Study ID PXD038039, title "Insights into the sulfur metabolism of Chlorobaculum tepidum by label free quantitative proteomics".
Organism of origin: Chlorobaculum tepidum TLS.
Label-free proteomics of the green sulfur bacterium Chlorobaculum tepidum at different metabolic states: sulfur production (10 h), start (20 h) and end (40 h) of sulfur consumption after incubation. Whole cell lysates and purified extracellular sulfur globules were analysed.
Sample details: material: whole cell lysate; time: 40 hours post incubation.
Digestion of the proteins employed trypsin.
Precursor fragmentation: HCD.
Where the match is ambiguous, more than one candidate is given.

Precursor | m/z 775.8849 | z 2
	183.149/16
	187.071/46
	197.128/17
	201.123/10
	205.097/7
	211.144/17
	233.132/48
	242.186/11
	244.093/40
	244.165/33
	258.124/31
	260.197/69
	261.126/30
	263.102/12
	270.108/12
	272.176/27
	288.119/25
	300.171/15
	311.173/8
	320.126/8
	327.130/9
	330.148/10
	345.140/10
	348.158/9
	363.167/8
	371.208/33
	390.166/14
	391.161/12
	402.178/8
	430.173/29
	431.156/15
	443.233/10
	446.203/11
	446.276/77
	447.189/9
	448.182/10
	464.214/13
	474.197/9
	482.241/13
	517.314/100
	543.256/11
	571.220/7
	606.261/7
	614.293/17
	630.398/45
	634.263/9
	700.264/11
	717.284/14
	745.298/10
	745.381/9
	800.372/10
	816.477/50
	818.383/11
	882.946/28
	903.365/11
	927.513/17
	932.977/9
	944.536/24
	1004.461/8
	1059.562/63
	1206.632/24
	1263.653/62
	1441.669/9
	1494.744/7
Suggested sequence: TGEGFDQWIAWLK, probability 99%
Precursor mass error: -0.8 ppm
Explained intensity: 67%
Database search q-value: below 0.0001
Taxon: Chlorobaculum tepidum
Marked peaks:
  517.314 y4
  446.276 y3
  260.197 y2
  1059.562 y8
  1263.653 y10
  816.477 y6
  187.071 internal-GE
  630.398 y5
  244.093 internal-DQ
  371.208 internal-WIA
  258.124 internal-AW
  430.173 internal-DQW
  272.176 internal-WI-CO
  288.119 b3
  1206.632 y9
  944.536 y7
  927.513 y7-NH3
  300.171 internal-WI
  717.284 b7-H2O
  263.102 internal-FD
  270.108 b3-H2O
  391.161 internal-FDQ
  543.256 internal-DQWI
  242.186 y2-H2O
  903.365 b8-H2O
  448.182 internal-GFDQ
  345.140 b4
  474.197 b5-H2O
  327.130 b4-H2O
  320.126 internal-GFD
  205.097 internal-GF